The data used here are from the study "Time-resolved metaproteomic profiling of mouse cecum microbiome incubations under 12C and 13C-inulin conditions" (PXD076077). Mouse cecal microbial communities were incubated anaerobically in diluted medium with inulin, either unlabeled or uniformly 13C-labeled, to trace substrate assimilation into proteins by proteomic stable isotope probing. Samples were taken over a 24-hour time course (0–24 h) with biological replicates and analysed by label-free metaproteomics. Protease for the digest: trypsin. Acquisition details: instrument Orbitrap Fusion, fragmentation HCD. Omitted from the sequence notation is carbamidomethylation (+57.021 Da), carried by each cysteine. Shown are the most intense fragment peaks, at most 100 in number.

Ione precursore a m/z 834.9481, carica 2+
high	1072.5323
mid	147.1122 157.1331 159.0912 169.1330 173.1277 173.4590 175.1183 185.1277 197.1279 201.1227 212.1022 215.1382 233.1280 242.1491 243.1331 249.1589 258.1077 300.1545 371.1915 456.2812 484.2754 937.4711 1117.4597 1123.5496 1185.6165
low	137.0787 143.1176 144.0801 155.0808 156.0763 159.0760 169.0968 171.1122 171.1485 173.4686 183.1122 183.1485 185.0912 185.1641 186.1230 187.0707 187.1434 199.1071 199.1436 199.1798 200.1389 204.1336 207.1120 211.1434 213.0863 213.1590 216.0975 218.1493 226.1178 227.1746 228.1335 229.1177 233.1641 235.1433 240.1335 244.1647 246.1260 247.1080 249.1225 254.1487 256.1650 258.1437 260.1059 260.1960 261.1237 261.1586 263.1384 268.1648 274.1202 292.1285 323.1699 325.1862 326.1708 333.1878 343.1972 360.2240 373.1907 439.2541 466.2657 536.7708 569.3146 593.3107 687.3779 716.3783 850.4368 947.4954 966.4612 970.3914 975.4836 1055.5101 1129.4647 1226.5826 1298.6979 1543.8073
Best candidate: IAGELLPCVFHVSAR (prob. 0.99)
Calculated monoisotopic mass: 1667.8817 Da; Error: -0.1 ppm; Matched intensity: 36%; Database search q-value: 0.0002; Neutral mass: 1667.882 Da; Residues the ladder does not order: I1-A2, C8-V9, H11-V12, S13-A14
Interpreted peaks: a2 at 157.1331 | y1 at 175.1183 | b2 at 185.1277 | VSA-H2O internal at 240.1335 | b3 at 242.1491 | AGE internal at 258.1077 | VSA internal at 258.1437 | GEL internal at 300.1545 | y3 at 333.1878 | a4 at 343.1972 | b4 at 371.1915 | a5 at 456.2812 | b5-H2O at 466.2657 | b5 at 484.2754 | y9++ at 536.7708 | y5 at 569.3146 | y10++ at 593.3107 | y6 at 716.3783 | y8 at 975.4836 | y9-NH3 at 1055.5101 | y9 at 1072.5323 | y10 at 1185.6165 | y11 at 1298.6979